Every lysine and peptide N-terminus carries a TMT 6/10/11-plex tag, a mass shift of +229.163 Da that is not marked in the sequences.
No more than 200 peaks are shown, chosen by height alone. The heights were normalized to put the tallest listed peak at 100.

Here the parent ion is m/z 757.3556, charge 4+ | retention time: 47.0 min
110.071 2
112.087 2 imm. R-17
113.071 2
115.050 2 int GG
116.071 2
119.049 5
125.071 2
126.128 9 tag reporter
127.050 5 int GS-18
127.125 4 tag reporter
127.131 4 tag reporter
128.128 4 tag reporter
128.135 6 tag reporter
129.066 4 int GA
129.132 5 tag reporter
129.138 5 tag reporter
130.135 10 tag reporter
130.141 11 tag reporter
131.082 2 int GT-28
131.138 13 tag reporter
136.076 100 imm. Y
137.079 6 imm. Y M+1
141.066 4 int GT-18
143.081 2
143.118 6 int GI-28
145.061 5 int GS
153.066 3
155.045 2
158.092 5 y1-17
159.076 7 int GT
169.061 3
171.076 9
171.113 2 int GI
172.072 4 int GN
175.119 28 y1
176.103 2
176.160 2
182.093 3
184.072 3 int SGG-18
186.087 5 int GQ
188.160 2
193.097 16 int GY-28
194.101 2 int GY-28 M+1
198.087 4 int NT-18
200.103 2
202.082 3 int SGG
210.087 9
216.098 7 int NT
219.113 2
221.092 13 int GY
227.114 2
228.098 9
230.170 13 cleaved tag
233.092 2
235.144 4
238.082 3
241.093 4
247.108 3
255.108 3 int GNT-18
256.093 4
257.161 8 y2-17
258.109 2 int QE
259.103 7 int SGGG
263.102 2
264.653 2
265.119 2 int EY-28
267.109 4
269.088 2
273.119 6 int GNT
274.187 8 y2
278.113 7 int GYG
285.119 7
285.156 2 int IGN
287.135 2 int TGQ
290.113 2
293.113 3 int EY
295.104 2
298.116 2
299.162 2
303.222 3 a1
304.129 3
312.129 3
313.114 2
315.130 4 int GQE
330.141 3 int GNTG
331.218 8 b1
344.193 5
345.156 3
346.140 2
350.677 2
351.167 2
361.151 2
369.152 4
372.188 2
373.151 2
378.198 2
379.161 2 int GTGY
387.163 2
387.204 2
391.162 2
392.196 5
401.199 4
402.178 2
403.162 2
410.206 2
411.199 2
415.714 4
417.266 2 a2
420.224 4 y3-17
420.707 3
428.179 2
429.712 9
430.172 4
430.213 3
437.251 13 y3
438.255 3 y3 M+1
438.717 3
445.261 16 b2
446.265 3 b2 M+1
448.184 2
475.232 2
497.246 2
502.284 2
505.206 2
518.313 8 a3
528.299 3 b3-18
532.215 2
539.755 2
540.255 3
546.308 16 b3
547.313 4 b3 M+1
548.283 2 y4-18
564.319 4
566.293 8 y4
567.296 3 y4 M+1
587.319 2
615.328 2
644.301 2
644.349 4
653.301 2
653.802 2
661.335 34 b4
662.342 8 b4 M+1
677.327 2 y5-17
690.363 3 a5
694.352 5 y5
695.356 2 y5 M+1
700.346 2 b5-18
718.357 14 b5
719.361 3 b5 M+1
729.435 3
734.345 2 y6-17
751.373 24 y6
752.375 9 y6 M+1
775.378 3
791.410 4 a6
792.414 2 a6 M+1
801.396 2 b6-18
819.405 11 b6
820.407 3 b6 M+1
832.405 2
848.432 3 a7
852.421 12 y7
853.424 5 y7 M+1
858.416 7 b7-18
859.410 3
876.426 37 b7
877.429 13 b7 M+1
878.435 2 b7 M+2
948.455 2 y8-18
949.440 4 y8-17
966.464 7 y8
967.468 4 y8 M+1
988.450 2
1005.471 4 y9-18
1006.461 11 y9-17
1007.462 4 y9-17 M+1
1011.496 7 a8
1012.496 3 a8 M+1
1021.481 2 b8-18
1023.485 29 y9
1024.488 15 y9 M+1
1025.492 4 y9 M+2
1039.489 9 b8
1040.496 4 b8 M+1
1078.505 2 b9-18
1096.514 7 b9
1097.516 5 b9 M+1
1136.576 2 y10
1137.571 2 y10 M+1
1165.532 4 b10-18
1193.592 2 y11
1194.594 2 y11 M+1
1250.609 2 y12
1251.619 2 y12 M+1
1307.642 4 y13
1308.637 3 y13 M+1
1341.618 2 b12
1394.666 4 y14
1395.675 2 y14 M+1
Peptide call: TNTDGTGYGSTGYGASGGGIGNTGQEYVR
Posterior probability: 99%
Elemental formula: C123[13C]4H193N36[15N]O49
Theoretical neutral mass: 3025.3852 Da
Mass error: +2.7 ppm
Intensity explained: 78%
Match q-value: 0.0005
Species: Pisum sativum
Residues whose order the peaks leave open: S10-G12, Y13-A15

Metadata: The sample was prepared from Lathyrus oleraceus subsp. oleraceus. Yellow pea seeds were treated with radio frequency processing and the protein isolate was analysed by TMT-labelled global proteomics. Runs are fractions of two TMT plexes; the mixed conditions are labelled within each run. Sample details: material: seed protein isolate. enzyme=trypsin. Fragmentation: HCD; instrument: Q Exactive.